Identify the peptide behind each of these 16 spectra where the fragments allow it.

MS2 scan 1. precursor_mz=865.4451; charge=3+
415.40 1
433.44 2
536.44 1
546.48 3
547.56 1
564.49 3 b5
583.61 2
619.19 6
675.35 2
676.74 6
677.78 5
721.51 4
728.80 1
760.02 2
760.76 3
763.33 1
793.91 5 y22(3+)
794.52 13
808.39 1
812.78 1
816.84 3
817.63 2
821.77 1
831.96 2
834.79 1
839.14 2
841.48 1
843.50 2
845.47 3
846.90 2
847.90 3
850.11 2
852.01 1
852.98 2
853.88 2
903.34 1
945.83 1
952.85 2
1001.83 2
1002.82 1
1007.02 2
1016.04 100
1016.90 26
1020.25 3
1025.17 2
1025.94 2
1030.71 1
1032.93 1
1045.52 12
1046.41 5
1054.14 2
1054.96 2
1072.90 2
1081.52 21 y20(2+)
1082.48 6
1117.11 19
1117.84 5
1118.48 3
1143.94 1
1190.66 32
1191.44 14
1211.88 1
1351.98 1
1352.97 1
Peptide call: TLFAMPETALGLHPDVGASYFLSR with an M+1 precursor (confidence 0.60); else something unlisted (confidence 0.40)

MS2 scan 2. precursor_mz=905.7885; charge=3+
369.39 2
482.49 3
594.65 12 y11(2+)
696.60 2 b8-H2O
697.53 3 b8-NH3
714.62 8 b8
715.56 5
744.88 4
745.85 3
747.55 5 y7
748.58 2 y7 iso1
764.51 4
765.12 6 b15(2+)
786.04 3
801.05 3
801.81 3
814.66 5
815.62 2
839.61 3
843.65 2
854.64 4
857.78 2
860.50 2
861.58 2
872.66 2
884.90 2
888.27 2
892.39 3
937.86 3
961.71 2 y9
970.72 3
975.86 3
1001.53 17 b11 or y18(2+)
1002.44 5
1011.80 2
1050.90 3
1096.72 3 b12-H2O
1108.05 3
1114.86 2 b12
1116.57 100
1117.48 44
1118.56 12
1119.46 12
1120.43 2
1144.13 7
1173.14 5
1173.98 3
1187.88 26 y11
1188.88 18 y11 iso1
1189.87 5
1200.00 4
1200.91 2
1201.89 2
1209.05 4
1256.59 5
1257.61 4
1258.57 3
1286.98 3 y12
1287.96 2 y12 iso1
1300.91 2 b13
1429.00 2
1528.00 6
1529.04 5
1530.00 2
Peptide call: GANSVEGVEASLWQ(deam)VPETLSEDVLGK (confidence 0.50); else GANSVEGVEASLWQVPETLSEDVLGK with an M+1 precursor (confidence 0.40)
Either deamidation, or the instrument picked a heavier isotope.

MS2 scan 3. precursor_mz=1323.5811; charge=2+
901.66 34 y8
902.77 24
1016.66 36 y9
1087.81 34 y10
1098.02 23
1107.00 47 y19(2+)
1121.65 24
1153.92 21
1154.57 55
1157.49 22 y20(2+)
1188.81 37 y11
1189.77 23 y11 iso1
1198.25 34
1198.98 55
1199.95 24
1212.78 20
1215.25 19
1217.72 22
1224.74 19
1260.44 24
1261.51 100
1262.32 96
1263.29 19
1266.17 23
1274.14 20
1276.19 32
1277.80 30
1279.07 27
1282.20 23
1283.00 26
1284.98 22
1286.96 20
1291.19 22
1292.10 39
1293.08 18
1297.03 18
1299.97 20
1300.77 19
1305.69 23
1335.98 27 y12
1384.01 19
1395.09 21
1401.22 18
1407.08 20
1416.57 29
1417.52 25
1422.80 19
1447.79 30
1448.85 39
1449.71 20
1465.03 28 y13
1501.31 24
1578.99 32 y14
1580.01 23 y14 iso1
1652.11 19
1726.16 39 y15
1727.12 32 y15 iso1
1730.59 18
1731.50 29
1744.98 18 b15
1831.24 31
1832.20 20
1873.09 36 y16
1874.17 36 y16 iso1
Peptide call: GM(ox)QTPLEFFNEFTADTGNTSYMK with an M+1 precursor (confidence 0.95)
Explained intensity: 27%

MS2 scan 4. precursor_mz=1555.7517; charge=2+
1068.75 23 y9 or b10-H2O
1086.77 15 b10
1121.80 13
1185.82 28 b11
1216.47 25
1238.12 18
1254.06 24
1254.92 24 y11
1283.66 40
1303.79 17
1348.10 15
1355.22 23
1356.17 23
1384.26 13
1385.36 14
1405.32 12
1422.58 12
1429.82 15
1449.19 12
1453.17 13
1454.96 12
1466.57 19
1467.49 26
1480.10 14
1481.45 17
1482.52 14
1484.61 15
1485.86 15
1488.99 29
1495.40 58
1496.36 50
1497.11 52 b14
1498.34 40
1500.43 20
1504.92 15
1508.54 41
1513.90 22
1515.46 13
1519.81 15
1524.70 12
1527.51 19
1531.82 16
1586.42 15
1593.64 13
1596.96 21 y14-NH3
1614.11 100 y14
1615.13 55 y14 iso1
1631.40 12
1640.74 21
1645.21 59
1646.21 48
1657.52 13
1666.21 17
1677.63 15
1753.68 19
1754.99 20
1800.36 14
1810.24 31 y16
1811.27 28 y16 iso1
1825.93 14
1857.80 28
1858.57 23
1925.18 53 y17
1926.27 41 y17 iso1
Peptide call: LWAVIADEMGVDPVPFDGESFNLESLMK with an M+1 precursor (confidence 0.50); else something unlisted (confidence 0.50)

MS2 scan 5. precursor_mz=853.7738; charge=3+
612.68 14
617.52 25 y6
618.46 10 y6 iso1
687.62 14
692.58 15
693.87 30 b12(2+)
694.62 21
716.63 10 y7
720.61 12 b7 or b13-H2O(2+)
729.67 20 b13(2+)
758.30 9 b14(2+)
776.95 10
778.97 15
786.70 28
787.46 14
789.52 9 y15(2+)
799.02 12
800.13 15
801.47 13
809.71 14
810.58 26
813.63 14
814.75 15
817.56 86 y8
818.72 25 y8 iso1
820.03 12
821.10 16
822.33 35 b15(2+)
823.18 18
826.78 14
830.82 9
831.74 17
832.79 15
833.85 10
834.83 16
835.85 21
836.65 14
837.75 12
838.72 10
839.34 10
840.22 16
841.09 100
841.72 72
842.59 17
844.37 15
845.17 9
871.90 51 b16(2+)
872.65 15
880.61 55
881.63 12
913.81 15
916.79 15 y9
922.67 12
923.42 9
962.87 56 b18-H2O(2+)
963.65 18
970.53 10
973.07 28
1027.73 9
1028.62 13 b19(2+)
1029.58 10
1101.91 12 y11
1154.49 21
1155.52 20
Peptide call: LPGQPQVNFNQYAGQVTVNPTTGK with an M+1 precursor (confidence 0.65); else LPGQPQVN(deam)FNQYAGQVTVNPTTGK (confidence 0.15); else LPGQPQVNFN(deam)QYAGQVTVNPTTGK (confidence 0.05); else something unlisted (confidence 0.15)
Either deamidation, or the instrument picked a heavier isotope.

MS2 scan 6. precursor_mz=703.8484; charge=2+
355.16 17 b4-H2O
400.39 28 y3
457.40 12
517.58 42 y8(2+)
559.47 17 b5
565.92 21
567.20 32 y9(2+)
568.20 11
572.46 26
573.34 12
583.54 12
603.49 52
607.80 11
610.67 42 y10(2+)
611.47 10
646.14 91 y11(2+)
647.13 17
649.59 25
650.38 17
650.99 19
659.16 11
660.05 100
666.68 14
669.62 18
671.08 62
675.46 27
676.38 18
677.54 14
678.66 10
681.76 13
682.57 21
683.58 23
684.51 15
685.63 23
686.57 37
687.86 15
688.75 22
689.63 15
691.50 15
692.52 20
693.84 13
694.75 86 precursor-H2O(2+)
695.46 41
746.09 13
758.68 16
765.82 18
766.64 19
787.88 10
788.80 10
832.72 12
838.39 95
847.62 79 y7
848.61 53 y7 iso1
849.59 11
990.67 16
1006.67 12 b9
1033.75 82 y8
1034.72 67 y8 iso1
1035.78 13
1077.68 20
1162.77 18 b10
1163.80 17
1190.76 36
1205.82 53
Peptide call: DASVWFGQDRPK with an M+1 precursor (confidence 0.99)
Explained intensity: 37%

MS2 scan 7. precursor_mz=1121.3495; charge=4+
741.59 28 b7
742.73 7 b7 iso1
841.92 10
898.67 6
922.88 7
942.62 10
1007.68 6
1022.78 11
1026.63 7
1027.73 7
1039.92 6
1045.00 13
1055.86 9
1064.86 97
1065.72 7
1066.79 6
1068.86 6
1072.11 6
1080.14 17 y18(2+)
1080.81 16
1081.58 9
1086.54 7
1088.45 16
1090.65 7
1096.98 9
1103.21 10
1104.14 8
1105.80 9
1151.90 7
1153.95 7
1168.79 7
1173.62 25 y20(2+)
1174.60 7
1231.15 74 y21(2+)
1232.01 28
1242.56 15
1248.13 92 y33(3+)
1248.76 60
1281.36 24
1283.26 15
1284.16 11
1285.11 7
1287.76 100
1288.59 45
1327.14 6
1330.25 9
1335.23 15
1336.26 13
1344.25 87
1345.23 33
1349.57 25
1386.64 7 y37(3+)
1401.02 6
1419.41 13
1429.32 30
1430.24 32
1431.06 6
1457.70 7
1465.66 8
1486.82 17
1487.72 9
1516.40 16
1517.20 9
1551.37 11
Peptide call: INPLGM(ox)VPALETEEDGLLIDSVAIVEYLEEKYPEKPLLPK with an M+1 precursor (confidence 0.40); else something unlisted (confidence 0.60)

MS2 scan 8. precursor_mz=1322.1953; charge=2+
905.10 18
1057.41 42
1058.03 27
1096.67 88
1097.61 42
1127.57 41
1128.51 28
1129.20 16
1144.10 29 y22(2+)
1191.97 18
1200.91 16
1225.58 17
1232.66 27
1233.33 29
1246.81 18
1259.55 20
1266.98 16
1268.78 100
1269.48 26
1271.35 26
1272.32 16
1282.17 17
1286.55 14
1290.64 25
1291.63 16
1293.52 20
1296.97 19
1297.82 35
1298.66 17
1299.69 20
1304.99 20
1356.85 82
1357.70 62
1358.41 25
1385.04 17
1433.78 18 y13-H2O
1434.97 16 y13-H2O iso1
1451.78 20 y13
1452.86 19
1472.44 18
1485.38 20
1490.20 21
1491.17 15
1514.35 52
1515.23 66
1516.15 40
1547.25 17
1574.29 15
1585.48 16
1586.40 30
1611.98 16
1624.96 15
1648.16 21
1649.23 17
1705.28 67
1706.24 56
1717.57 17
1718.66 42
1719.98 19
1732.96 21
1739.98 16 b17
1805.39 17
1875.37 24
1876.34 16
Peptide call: EINPN(deam)TVAVGPVFLSSLADNASLWK (confidence 0.30); else EIN(deam)PNTVAVGPVFLSSLADNASLWK (confidence 0.05); else something unlisted (confidence 0.65)

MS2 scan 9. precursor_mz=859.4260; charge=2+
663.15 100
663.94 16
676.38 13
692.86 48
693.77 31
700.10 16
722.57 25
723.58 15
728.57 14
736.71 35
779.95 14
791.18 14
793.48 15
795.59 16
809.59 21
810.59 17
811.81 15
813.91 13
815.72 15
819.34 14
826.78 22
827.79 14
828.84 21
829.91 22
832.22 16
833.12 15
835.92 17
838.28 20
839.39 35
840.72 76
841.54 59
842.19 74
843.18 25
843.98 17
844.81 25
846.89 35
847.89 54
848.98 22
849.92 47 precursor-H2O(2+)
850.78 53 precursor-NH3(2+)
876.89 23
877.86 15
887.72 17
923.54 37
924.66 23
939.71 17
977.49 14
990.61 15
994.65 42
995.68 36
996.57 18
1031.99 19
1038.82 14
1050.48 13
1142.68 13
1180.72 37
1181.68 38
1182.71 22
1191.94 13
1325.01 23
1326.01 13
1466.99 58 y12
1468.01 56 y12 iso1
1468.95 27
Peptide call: HIGNQEVVELMYER with an M+1 precursor (confidence 0.35); else something unlisted (confidence 0.65)

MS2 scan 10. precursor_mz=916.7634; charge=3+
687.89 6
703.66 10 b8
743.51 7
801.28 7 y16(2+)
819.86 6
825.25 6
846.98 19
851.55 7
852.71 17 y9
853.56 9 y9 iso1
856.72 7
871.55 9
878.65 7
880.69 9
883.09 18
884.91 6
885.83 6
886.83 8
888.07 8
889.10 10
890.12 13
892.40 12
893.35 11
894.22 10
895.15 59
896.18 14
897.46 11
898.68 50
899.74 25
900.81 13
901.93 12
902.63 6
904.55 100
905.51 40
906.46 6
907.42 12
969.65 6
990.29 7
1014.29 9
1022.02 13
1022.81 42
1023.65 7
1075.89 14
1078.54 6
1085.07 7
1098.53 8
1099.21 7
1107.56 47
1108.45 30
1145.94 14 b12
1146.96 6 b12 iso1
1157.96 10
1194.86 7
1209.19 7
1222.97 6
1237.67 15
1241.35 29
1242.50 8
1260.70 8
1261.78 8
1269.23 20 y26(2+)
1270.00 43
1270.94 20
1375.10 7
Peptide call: AHGPAVGLPTEDDM(ox)GNSEVGHNALGAGR with an M+3 precursor (confidence 0.50); else something unlisted (confidence 0.50)

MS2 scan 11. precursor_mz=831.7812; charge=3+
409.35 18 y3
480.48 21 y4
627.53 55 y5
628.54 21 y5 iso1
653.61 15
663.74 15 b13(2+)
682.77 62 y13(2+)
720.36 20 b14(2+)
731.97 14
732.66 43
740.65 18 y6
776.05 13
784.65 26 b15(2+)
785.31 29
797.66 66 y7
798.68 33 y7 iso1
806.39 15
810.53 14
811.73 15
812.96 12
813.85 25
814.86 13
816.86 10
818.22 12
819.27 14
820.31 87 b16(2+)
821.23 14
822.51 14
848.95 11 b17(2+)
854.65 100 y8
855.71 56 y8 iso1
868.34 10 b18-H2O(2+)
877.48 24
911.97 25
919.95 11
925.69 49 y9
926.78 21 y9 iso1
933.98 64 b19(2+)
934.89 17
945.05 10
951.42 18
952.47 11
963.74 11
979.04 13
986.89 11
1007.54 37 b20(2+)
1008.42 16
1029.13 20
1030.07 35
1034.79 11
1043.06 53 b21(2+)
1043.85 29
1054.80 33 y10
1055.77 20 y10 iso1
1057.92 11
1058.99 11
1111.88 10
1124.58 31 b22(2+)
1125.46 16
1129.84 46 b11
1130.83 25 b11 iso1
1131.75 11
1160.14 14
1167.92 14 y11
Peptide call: EYALKPLGDAAPVIEAGGIFAYAR with an M+1 precursor (confidence 0.99)
Explained intensity: 62%

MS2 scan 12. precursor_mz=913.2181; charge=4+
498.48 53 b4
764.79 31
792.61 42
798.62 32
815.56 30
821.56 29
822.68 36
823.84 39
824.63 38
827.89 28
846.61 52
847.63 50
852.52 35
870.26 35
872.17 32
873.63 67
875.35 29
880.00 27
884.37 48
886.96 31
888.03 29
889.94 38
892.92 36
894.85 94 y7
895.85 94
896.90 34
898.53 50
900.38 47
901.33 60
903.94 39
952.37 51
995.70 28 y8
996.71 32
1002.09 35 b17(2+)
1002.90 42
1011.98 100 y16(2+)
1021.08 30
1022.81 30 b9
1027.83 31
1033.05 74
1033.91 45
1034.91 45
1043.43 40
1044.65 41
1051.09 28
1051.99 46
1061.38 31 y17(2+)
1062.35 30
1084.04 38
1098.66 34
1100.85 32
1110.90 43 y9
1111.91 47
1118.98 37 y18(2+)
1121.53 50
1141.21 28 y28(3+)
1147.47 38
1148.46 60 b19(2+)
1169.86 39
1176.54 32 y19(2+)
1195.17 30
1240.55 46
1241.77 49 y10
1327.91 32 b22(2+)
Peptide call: DIIRPPSKDEFN(deam)DVYIVYELMDTDLHQIIR with an M+1 precursor (confidence 0.65); else DIIRPPSKDEFNDVYIVYELMDTDLHQIIR with an M+2 precursor (confidence 0.25)
Either deamidation, or the instrument picked a heavier isotope.

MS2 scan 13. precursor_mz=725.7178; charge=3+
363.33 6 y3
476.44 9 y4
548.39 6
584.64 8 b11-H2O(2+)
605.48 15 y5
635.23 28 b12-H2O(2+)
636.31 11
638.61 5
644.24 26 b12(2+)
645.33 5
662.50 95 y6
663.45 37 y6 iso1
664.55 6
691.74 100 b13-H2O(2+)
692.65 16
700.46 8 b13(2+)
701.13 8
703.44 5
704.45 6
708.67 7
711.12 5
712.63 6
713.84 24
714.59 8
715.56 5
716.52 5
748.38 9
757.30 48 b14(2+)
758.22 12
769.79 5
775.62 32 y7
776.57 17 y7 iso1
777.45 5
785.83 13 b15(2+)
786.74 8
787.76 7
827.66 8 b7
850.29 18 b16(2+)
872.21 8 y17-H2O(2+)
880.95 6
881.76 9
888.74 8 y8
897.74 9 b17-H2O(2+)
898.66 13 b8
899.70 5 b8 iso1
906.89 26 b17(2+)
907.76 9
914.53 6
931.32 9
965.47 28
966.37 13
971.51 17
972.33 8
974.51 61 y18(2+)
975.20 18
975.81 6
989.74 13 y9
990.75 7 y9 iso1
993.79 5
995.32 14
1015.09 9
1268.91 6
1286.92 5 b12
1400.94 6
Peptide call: NIWANDLASSLTLLGELESK with an M+1 precursor (confidence 0.75); else NIWAN(deam)DLASSLTLLGELESK (confidence 0.15); else N(deam)IWANDLASSLTLLGELESK (confidence 0.10)
Either deamidation, or the instrument picked a heavier isotope.

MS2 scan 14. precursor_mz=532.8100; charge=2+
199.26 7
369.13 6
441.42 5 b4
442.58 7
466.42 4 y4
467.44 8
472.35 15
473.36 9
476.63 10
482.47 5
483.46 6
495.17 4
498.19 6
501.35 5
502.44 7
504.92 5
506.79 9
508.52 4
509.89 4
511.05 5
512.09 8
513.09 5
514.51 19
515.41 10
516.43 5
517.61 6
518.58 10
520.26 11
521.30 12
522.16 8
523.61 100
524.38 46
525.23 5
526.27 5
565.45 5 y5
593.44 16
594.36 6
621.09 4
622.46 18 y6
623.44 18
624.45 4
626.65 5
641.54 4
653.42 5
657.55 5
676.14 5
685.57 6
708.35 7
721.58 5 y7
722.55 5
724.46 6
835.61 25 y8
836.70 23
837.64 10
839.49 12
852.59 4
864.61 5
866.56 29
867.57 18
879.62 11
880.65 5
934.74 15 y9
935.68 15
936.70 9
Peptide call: KVNVGVGAYR with an M+2 precursor (confidence 0.99)
Explained intensity: 11%

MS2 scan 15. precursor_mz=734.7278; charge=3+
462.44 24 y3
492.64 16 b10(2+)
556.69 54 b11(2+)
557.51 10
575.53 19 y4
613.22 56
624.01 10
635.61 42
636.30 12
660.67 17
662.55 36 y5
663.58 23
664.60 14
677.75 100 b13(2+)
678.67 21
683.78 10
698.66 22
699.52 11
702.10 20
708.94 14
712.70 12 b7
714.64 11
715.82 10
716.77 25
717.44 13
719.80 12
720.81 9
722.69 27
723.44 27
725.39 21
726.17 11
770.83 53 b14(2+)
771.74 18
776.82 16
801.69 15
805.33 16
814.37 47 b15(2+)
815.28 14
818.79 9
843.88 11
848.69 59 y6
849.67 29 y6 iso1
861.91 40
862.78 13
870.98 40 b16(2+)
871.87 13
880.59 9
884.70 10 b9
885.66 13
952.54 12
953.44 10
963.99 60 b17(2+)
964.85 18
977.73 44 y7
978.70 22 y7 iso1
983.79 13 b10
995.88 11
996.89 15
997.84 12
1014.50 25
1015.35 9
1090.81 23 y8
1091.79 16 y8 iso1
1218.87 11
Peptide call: AHAVHPVTAVQ(deam)LEWSLWTR (confidence 0.70); else AHAVHPVTAVQLEWSLWTR with an M+1 precursor (confidence 0.20)
Either deamidation, or the instrument picked a heavier isotope.

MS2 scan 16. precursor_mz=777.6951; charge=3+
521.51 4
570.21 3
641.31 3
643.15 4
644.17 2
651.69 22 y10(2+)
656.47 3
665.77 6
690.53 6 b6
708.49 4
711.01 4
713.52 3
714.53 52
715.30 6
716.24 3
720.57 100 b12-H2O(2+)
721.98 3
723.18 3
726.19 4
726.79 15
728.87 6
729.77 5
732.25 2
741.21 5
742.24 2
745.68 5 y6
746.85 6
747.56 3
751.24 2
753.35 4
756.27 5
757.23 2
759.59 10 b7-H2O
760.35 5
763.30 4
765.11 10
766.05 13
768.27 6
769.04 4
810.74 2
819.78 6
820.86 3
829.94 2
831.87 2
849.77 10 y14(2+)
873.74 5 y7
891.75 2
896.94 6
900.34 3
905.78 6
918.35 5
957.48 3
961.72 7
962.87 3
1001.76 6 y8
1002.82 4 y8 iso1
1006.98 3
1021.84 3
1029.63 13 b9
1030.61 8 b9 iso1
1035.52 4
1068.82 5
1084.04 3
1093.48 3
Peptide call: FNFSHGSHDYHQQTLENLR with an M+1 precursor (confidence 0.90)
Explained intensity: 41%

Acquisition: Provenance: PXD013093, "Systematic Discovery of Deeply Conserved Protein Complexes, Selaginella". This one is from Selaginella moellendorffii. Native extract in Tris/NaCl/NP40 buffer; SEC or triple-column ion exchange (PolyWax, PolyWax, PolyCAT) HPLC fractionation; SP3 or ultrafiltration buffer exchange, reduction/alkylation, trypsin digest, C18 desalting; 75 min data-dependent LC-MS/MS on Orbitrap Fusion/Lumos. Digest: trypsin. The mass spectrometer was Orbitrap Fusion Lumos. The fragment scans are low resolution (about ±0.5 m/z).